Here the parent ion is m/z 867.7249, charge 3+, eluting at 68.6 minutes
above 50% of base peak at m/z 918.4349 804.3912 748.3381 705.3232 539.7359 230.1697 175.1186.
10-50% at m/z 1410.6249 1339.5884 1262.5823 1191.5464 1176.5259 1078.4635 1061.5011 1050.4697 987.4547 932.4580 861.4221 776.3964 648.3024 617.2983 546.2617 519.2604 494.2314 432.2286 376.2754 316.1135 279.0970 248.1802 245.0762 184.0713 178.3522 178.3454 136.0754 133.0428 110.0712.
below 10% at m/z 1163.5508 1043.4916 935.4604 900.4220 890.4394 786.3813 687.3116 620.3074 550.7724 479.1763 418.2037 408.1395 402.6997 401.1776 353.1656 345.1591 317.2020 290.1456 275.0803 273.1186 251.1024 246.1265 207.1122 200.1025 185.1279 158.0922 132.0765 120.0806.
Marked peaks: {"y1 +R": 175.1186, "y2 +D": 290.1456, "y3 +Q": 418.2037, "y4 +Q": 546.2617, "y5 +A": 617.2983, "y6 +M": 748.3381, "y7 +I": 861.4221, "y8 +A": 932.4580, "y9 +E": 1061.5011, "y10 +D": 1176.5259, "y11 +Y": 1339.5884, "y12 +A": 1410.6249, "b1 +(tmt)-S": 317.2020, "b2 +D": 432.2286, "b3 +S": 519.2604, "b4 +E": 648.3024, "b5 +G": 705.3232, "b6 +V": 804.3912, "b7 +N": 918.4349, "b8 +C(cam)": 1078.4635, "b9 +L": 1191.5464, "b10 +A": 1262.5823, "y1-NH3": 158.0922, "y2-NH3": 273.1186, "y3-NH3": 401.1776, "y9-H2O": 1043.4916, "b5-H2O": 687.3116, "b6-H2O": 786.3813, "b7-H2O": 900.4220, "a4": 620.3074, "a6": 776.3964, "a7": 890.4394, "a8": 1050.4697, "a9": 1163.5508, "int LA": 185.1279, "int AQ": 200.1025, "int DE": 245.0762, "int YD-CO": 251.1024, "int NC(cam)": 275.0803, "int YD": 279.0970, "int DEA": 316.1135, "int C(cam)LA": 345.1591, "int YDE": 408.1395, "int AYDE": 479.1763, "C(cam) immonium": 133.0428, "Y immonium": 136.0754, "cleaved tag": 230.1697}
Potential peptides:
1. (tmt)-SDSEGVNC(cam)LAYDEAIMAQQDR (99%)
Chemical formula: C103[13C]4H170N29[15N]O41S2 | Theoretical neutral mass: 2600.1686 Da | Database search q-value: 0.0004 | Cleavage: one end was not made by the enzyme | Stretches of unproven order: none

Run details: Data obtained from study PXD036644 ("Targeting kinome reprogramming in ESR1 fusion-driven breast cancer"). The study covers Homo sapiens and Mus musculus. The sample: material: patient-derived xenograft tumor; clinical group: ER-positive breast cancer; fraction: 05. Digest: trypsin. How were the spectra acquired? On LTQ Orbitrap, using HCD.